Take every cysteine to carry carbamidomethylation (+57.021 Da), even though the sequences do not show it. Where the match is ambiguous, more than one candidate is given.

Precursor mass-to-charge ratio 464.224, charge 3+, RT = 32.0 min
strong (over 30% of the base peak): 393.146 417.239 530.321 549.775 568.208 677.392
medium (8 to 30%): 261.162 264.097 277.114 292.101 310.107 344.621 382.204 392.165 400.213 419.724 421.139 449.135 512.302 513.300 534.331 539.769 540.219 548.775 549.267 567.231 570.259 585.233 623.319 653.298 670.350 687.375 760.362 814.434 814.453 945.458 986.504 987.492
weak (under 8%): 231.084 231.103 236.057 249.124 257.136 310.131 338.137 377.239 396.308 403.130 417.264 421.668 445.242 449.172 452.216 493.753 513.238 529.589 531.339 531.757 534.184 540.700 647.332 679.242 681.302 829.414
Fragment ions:
| m/z | ion |
|---|---|
| 417.239 | y3 |
| 530.321 | y4 |
| 677.392 | y5 |
| 814.453 | y6 |
| 986.504 | y8 |
| 493.753 | y8 2+ |
| 277.114 | b2 |
| 400.213 | y3-NH3 |
| 513.300 | y4-NH3 |
| 548.775 | y9-H2O 2+ |
| 549.267 | y9-NH3 2+ |
| 249.124 | a2 |
| 513.238 | int. DHFL |
Top hit: EFQGDHFLLER - 0.99
Formula: C63H91N17O19
Calculated monoisotopic mass: 1389.6677 Da
Intensity explained: 36%
Bonds covered: 6 of 10
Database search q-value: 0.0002
Observed mass: 1389.650 Da

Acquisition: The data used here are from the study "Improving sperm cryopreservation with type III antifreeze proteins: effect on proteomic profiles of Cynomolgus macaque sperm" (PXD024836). The sample: organism: Macaca fascicularis; material: sperm. The sample was digested using trypsin. MS used: timsTOF Pro.